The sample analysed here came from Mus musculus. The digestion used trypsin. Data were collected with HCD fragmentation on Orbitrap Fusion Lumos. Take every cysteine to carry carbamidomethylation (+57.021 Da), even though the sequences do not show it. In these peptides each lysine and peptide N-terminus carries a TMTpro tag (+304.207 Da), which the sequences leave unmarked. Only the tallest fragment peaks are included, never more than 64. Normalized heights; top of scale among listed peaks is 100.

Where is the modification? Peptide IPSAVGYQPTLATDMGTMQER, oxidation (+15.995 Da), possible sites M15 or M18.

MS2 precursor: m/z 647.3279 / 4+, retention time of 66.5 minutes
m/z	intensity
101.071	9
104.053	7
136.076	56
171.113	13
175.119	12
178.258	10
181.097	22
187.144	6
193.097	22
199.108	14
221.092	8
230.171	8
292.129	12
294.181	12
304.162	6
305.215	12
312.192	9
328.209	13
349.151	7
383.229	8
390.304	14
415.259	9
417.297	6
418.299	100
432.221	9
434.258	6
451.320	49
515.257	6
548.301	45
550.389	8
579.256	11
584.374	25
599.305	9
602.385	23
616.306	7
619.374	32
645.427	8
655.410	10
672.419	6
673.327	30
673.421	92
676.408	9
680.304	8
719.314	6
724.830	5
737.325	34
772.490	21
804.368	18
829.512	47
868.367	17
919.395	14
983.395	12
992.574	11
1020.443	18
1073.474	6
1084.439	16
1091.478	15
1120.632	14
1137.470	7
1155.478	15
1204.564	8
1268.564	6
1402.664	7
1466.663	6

Modification site M18, peptide IPSAVGYQPTLATDMGTM[Oxidation]QER. y4 at 579.256, y5 at 680.304 and y6 at 737.325: consistent with M18, not with M15.

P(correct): 99%
Identified fragments: y1 at 175.119; y2 at 304.162; y3 at 432.221; y4 at 579.256; y5 at 680.304; y6 at 737.325; y7 at 868.367; y8 at 983.395; y9 at 1084.439; y10 at 1155.478; y11 at 1268.564; y13 at 1466.663; b1 at 418.299; b3 at 602.385; b4 at 673.421; b5 at 772.490; b6 at 829.512; b7 at 992.574; b8 at 1120.632; y4-64 at 515.257; y5-64 at 616.306; y6-64 at 673.327; y6-18 at 719.314; y7-64 at 804.368; y8-64 at 919.395; y9-64 at 1020.443; y10-64 at 1091.478; y10-18 at 1137.470; y11-64 at 1204.564; y13-64 at 1402.664; y13-18(2+) at 724.830; b3-18 at 584.374; b4-18 at 655.410; a1 at 390.304; a4 at 645.427; int(AV) at 171.113; int(PT-18) at 181.097; int(GY-28) at 193.097; int(PT) at 199.108; int(GY) at 221.092; int(YQ) at 292.129; int(PTL-18) at 294.181; int(PTL) at 312.192; int(GYQ) at 349.151; int(PTLA) at 383.229; int(PTLATD) at 599.305; imm Q at 101.071; imm M at 104.053; imm Y at 136.076; cleaved tag at 305.215